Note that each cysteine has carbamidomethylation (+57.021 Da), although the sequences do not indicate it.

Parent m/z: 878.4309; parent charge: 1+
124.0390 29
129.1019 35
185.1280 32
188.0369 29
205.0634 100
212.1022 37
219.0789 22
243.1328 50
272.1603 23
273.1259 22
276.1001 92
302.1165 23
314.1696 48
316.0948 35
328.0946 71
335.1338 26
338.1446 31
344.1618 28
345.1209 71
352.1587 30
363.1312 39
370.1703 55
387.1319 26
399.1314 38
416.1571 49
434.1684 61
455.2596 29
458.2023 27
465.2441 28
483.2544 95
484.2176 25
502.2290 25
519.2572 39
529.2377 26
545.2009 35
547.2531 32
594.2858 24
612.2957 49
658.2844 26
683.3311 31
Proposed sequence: GM(ox)ASALEAL, 99%
PTMs: oxidation on M2
Chemical formula: C36H63N9O14S
Monoisotopic mass: 877.4215 Da
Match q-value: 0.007
Protein match: Vasodilator-stimulated phosphoprotein (VASP, P50552)
Residues: 105-113
Marked peaks: 205.0634 [b2], 483.2544 [b6-CH4SO], 276.1001 [b3], 345.1209 [b4-H2O], 434.1684 [b5], 370.1703 [b5-CH4SO], 416.1571 [b5-H2O], 612.2957 [b7-CH4SO], 314.1696 [y3-H2O], 363.1312 [b4], 519.2572 [a6], 212.1022 [b3-CH4SO], 547.2531 [b6], 185.1280 [y2-H2O], 683.3311 [b8-CH4SO], 529.2377 [b6-H2O], 658.2844 [b7-H2O], 272.1603 [int SAL]

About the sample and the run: The study looks for mycobacterial peptides presented by HLA molecules on THP-1 macrophages infected with BCG, to find new tuberculosis vaccine antigens. HLA class I (W6/32) peptides were eluted from infected cells under several conditions (live or heat-killed BCG, with or without IFN-gamma plus anti-IL10, harvested at 1 or 7 days). Each sample was split into two HPLC fraction pools. Recorded for this sample: organism: Homo sapiens infected with Mycobacterium bovis BCG; strain: THP-1; material: macrophage-like cells (PMA-differentiated); treatment: infection with BCG-GFP; extract: HLA class I-bound peptides (W6/32 immunoprecipitation); fraction: pooled even HPLC fractions. Measurement was carried out with no protease digestion. MS/MS acquired on Orbitrap Fusion Lumos.